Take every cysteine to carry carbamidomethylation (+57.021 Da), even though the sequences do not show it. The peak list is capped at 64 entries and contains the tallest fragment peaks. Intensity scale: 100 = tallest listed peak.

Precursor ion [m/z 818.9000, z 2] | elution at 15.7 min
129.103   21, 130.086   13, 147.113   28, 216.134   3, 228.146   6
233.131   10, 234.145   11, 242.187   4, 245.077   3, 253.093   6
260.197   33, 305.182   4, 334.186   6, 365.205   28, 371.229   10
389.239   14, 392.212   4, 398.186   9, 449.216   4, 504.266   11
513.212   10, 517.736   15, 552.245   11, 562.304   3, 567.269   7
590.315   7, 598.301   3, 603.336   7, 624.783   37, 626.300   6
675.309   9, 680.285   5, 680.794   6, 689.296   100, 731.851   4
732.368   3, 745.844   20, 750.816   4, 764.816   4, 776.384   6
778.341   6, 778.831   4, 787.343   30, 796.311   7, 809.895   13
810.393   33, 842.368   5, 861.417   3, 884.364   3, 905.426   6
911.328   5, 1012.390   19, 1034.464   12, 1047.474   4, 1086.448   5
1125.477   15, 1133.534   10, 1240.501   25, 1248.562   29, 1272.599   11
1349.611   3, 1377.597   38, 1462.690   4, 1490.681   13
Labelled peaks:
129.10 y1-H2O
130.09 y1-NH3
147.11 y1
228.15 b2
242.19 y2-H2O
245.08 int(DE)
260.20 y2
365.21 b3
371.23 y3-H2O
389.24 y3
504.27 y4
517.74 b9++
567.27 b10++
590.32 b5
603.34 y5
624.78 b11++
680.79 b12-NH3++
689.30 b12++
731.85 y13-H2O++
732.37 y6
745.84 b13++
776.38 b7
809.90 p-H2O++
810.39 p-NH3++
861.42 y7
905.43 b8
1034.46 b9
1047.47 y9
1133.53 b10
1248.56 b11
1272.60 y11
1349.61 a12
1377.60 b12
1462.69 y13-H2O
1490.68 b13
Plausible peptides:
  RAHPQGEEEVDELK	firm
Error: +0.1 ppm
Explained intensity: 70%
Cleavages seen: 10 of 13
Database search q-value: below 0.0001
Protein's organism: Photorhabdus laumondii
Further peaks fit a co-eluting peptide: M(ox)LHDITDEDCSASK (2+, m/z 819.34): y2 234.15, y3 305.18, y4 392.21, b3 398.19, b4 513.21, y5 552.25, b5 626.30, y7 796.31, b7 842.37, y8 911.33, y9 1012.39, b9 1086.45, y10 1125.48, y11 1240.50

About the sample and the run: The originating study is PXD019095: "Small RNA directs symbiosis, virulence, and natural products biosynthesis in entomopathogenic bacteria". Taxon: Photorhabdus laumondii. The study examines how the Hfq-dependent small RNA ArcZ controls specialized metabolite production in entomopathogenic bacteria by base-pairing with the mRNA of the repressor HexA. Label-free proteomics of bacterial cell pellets was used alongside transcriptomics to describe the regulon. Cleaved with trypsin. The measurements were made on Q Exactive.